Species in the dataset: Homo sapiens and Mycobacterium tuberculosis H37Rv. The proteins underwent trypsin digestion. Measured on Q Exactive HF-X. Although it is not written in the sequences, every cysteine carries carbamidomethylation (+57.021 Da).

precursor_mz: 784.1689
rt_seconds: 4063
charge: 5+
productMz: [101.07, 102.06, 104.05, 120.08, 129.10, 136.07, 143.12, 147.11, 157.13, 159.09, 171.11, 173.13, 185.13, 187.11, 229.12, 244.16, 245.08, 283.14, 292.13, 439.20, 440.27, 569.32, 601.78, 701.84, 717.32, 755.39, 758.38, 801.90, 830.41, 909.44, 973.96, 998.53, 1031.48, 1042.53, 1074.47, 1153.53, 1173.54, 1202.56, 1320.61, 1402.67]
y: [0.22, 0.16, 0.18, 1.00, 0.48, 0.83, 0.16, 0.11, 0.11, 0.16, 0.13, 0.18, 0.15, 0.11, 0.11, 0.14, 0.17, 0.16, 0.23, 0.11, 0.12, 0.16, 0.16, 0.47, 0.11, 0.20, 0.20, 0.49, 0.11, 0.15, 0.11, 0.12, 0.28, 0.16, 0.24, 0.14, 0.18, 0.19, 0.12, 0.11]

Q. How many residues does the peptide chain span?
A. The peptide has 32 residues.

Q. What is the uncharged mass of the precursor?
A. Evaluating 5 × (m/z − 1.00728) gives 3915.808 Da.

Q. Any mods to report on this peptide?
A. None.

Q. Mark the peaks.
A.
147.11: y1
440.27: y3
755.39: y5
1042.53: y8
1202.56: y9
601.78: y9++
1402.67: y11
701.84: y11++
758.38: y12++
801.90: y13++
909.44: y15++
973.96: y16++
1031.48: y17++
1153.53: y19++
717.32: b6
830.41: b7
1074.47: b9
1173.54: b10
1320.61: b11
129.10: y1-H2O
229.12: internal-ID
245.08: internal-ED
292.13: internal-YQ
439.20: internal-FYQ
101.07: imm(Q)
102.06: imm(E)
104.05: imm(M)
120.08: imm(F)
136.07: imm(Y)
159.09: imm(W)

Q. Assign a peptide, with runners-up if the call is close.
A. VKDMENLEDVFYQMIDESQSLSLCGMVWEHRK (confidence 0.99)

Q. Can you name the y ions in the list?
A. y1, y3, y5, y8, y9, y11, y12, y13, y15, y16, y17 and y19.

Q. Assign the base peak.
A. Peak at m/z 120.08, assigned imm(F): the immonium ion of phenylalanine.